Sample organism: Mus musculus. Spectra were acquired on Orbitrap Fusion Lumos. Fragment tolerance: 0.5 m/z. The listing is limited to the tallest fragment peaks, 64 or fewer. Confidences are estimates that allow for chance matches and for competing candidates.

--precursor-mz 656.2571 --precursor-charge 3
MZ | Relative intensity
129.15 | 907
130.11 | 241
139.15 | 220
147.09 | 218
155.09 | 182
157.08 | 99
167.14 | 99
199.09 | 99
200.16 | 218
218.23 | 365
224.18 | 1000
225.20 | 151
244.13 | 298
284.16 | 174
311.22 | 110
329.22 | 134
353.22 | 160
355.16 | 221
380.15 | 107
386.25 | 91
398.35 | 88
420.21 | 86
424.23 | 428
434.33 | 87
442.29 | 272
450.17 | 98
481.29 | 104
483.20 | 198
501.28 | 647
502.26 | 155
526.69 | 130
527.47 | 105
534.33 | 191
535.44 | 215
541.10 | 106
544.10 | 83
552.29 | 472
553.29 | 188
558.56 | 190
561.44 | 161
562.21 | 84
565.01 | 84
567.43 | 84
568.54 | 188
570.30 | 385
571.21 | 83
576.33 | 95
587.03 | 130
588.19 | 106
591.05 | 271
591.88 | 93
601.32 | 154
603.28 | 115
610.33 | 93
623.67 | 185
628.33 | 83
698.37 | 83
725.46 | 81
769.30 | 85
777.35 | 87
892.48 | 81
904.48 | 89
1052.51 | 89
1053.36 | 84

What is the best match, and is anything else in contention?
S(+79.97)PGEAKS(+79.97)PGEAKS(+79.97)PGEAK
Probability: 99%

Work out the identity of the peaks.
y1-H2O 129.15
y1 147.09
b2-H3PO4 167.14
y2-H2O 200.16
y2 218.23
b3-H3PO4 224.18
y3-H2O 329.22
b4-H3PO4 353.22
y4-H2O 386.25
b5-H3PO4 424.23
y5 501.28
y5 13C 502.26
b6-H3PO4 552.29
b6-H3PO4 13C 553.29
y6-H3PO4 570.30
y6-H3PO4 13C 571.21
b12-H3PO4++ 601.32
precursor-H3PO4+++ 623.67
y7-H3PO4 698.37
y8-H3PO4 769.30
y11-H3PO4 1052.51

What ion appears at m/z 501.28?
You are looking at y5 at m/z 501.28, which corresponds to the last 5 residues (PGEAK), charge 1+.

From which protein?
Neurofilament heavy polypeptide (Nefh, P19246), residues 541 to 558.